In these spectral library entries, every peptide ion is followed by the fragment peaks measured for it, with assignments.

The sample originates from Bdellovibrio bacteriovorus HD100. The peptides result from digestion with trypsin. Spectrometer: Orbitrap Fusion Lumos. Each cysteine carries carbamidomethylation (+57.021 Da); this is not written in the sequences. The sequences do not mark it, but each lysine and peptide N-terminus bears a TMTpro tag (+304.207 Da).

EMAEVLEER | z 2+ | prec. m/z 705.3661
226.822	18	?
230.170	15	?
233.180	4	?
245.127	4	?
287.133	4	y(2)-NH3
304.161	31	y(2)
305.215	7	intact tag
316.165	7	?
355.263	4	?
369.261	5	?
387.201	3	?
397.771	4	?
426.281	7	?
434.255	11	b(1)
434.297	15	?
448.296	52	?
465.820	3	?
482.824	11	?
546.286	4	y(4)
556.359	42	?
565.297	5	b(2)
569.858	4	?
570.356	79	?
582.394	4	?
591.877	21	?
592.340	4	?
605.875	100	?
627.395	11	?
636.334	8	b(3)
641.393	59	?
645.356	13	y(5)
649.907	32	?
691.425	8	?
738.464	4	?
739.466	5	?
740.465	5	?
765.375	29	b(4)
774.394	3	y(6)
845.434	6	y(7)
864.443	23	b(5)
867.591	5	?
895.585	12	?
976.473	18	y(8)
977.531	8	b(6)
981.576	4	?
1049.602	4	?
1052.613	5	?
1054.629	4	?
1055.621	5	?
1106.569	9	b(7)
1120.649	4	?
1122.646	4	?
1124.660	5	?
1125.658	6	?
1126.661	6	?
1139.676	6	?
1142.681	5	?
1143.684	5	?
1180.543	6	?
1235.586	8	?
1248.582	59	?
1250.584	52	?
1254.592	31	?
1279.586	8	?
Assignment confidence: 0.99

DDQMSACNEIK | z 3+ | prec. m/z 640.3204
226.082	4	?
226.813	4	?
226.829	6	?
230.059	3	?
230.170	5	?
232.075	3	internal AC
244.093	7	internal DQ
258.054	3	?
275.080	12	internal CN
276.166	3	?
305.214	5	intact tag
312.102	2	?
332.166	5	?
346.118	1	internal ACN
351.175	2	?
386.112	2	internal CNE-H2O
386.238	1	?
387.096	4	?
388.288	5	?
397.688	4	?
404.123	10	internal CNE
420.241	7	b(1)
423.684	9	?
432.198	22	?
441.203	8	?
451.320	100	y(1)
467.716	7	?
472.185	6	?
535.268	28	b(2)
543.220	2	?
552.295	12	?
562.191	2	?
563.401	3	?
564.404	55	y(2)
635.332	5	a(3)
662.327	4	?
663.327	77	b(3)
675.436	7	y(3)-H2O
678.280	8	?
693.446	12	y(3)
766.373	8	a(4)
777.340	1	b(4)-NH3
790.460	4	y(4)-NH3
793.367	1	?
794.367	29	b(4)
807.491	12	y(4)
846.361	2	?
853.401	4	a(5)
863.388	18	b(5)-H2O
881.399	24	b(5)
882.508	2	?
906.432	2	?
924.439	5	a(6)
934.425	11	b(6)-H2O
950.495	4	y(5)-NH3
952.436	23	b(6)
967.521	4	y(5)
1004.611	2	?
1021.439	3	?
1084.472	3	a(7)
1112.465	5	b(7)
1118.634	5	?
1120.628	1	?
1355.555	2	b(9)
Assignment confidence: 0.99

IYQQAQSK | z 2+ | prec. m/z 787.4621
226.822	55	?
230.169	21	?
232.176	7	?
305.214	39	intact tag
326.688	4	?
350.426	5	?
388.288	6	?
390.303	40	a(1)
418.298	100	b(1)
420.188	8	internal YQQ
451.318	26	y(1)
538.350	46	y(2)
581.362	41	b(2)
648.405	6	y(3)-H2O
666.410	39	y(3)
681.424	10	a(3)
709.420	42	b(3)
726.446	10	?
737.447	46	y(4)
745.508	8	?
778.461	8	parent-H2O^2
778.951	14	parent-NH3^2
809.491	6	?
837.477	33	b(4)
848.480	11	y(5)-NH3
865.505	25	y(5)
908.514	29	b(5)
925.554	6	?
927.470	9	?
976.542	11	y(6)-NH3
993.564	22	y(6)
1008.579	9	a(6)
1036.578	35	b(6)
1123.616	10	?
1141.620	5	?
1156.624	62	y(7)
1269.718	11	?
1341.752	7	?
1344.755	16	?
1394.774	6	?
1395.762	9	?
1399.781	7	?
1400.777	10	?
1412.787	52	?
1414.780	45	?
1415.791	52	?
1417.794	44	?
1504.748	5	?
Assignment confidence: 0.99

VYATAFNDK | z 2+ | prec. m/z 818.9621
226.822	100	?
230.170	15	?
258.988	5	?
305.214	18	intact tag
323.225	8	?
341.285	4	?
376.075	5	?
376.287	13	a(1)
388.287	7	?
390.357	5	?
404.283	51	b(1)
451.320	39	y(1)
564.336	5	?
566.344	10	y(2)
567.344	24	b(2)
612.048	5	?
638.384	25	b(3)
670.372	5	?
680.388	21	y(3)
739.430	23	b(4)
745.448	7	?
746.475	5	?
792.460	8	b(5)-H2O
810.464	21	b(5)
827.458	18	y(4)
841.654	7	?
898.496	13	y(5)
929.544	7	a(6)
957.541	9	b(6)
999.543	15	y(6)
1070.579	8	y(7)
1186.603	11	b(8)
1233.647	20	y(8)
1475.782	17	?
1477.781	17	?
1479.792	21	?
1481.797	15	?
Assignment confidence: 0.99